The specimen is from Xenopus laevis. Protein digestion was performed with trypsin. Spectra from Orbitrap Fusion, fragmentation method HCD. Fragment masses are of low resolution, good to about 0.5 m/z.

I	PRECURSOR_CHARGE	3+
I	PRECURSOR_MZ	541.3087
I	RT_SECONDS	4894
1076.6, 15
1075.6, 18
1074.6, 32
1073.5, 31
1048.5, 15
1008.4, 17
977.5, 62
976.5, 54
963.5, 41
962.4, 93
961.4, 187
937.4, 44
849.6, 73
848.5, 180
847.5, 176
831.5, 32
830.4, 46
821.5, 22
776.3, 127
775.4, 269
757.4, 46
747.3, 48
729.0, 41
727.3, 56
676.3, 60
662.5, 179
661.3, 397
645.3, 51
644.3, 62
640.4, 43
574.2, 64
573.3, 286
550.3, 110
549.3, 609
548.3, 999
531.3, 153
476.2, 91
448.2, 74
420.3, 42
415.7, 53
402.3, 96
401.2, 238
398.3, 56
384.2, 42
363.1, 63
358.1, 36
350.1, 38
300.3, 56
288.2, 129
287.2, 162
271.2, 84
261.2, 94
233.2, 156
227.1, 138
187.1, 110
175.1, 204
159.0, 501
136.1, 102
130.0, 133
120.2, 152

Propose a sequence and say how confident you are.
KVGYTPEWIFLLR
Match confidence: 99%
Alternatives: none in contention

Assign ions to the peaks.
120.2: F immonium, 136.1: Y immonium, 159.0: W immonium, 175.1: y1, 271.2: y2-NH3, 288.2: y2, 384.2: y3-NH3, 401.2: y3, 448.2: b4, 531.3: y4-NH3 or b5-H2O, 548.3: y4, 644.3: y5-NH3, 661.3: y5, 662.5: y5+i, 747.3: y12²⁺, 757.4: b7-H2O, 775.4: b7, 776.3: b7+i, 847.5: y6, 961.4: b8, 962.4: b8+i, 976.5: y7, 1073.5: y8, 1074.6: b9, 1075.6: b9+i

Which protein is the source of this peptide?
Clathrin heavy chain (cltc.L, A0A8J1M5G2), residues 508 to 520.

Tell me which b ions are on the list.
b4, b7, b8 and b9.

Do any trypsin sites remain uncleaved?
Uncut after K1; total 1.

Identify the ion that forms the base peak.
The m/z 548.3 peak is y4, meaning the last 4 residues (FLLR), charge 1+.